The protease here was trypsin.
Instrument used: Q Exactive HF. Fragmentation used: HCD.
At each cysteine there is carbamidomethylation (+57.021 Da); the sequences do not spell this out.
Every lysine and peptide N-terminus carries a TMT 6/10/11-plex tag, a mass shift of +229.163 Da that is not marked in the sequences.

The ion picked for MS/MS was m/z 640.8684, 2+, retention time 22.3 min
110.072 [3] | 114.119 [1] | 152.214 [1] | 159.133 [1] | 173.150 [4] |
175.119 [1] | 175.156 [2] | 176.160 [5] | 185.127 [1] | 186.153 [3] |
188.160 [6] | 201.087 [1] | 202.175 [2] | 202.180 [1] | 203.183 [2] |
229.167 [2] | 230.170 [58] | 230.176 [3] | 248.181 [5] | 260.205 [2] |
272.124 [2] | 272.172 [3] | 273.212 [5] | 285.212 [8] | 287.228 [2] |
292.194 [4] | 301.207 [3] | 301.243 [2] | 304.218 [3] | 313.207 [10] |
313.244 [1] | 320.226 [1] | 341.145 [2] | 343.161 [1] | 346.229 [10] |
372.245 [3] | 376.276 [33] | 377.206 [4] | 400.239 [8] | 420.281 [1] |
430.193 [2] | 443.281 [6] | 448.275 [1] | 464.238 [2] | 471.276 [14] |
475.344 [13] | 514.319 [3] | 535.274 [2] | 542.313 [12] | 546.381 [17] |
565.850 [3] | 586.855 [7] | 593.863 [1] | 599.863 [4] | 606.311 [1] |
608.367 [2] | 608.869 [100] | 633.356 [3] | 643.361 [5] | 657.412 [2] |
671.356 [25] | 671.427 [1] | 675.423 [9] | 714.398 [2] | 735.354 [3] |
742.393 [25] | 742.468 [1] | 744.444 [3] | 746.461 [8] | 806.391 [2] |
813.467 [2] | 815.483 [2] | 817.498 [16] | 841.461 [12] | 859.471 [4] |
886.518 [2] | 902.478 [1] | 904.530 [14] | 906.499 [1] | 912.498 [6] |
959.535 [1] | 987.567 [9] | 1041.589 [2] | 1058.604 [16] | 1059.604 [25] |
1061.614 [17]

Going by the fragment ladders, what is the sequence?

The 2+ precursor ion, m/z 640.8684, has neutral mass 1279.722 Da.

Here is the y series, read from the C-terminus and starting from water plus a proton (19.018):
y1 376.276: +357.258 = K(+229.16)
y2 475.344: +99.068 = V
y3 546.381: +71.037 = A
y4 675.423: +129.042 = E
y5 746.461: +71.038 = A
y6 817.498: +71.037 = A
y7 904.530: +87.032 = S
Mass difference, last y ion to MH+: 376.20 = M(+15.99) with the terminal +229.16

b ladder as read from the N-terminus, with a proton (1.007) as the base:
b1 377.206: +376.199 = M(+15.99) with the terminal +229.16
b2 464.238: +87.032 = S
b3 535.274: +71.036 = A
b4 606.311: +71.037 = A
b5 735.354: +129.043 = E
b6 806.391: +71.037 = A
From the end of the b ladder to the whole peptide (MH+, less water): 456.33 = a gap that may be K(+229.16) + V (this step gives no order)

Spectrum assigned to M[+15.9949]SAAEAVK (calc. 1279.721 Da).

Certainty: almost certain
Peak annotations:
intact tag 230.17
internal-AAE 272.12
internal-AAEA 343.16
y1 376.28
b1 377.21
b2-CH4SO 400.24
b2 464.24
b3-CH4SO 471.28
y2 475.34
b3 535.27
b4-CH4SO 542.31
y3 546.38
b4 606.31
precursor-CH4SO^2+ 608.87
y4-H2O 657.41
b5-CH4SO 671.36
y4 675.42
b5 735.35
b6-CH4SO 742.39
y5 746.46
b6 806.39
y6 817.50
b7-CH4SO 841.46
y7-H2O 886.52
y7 904.53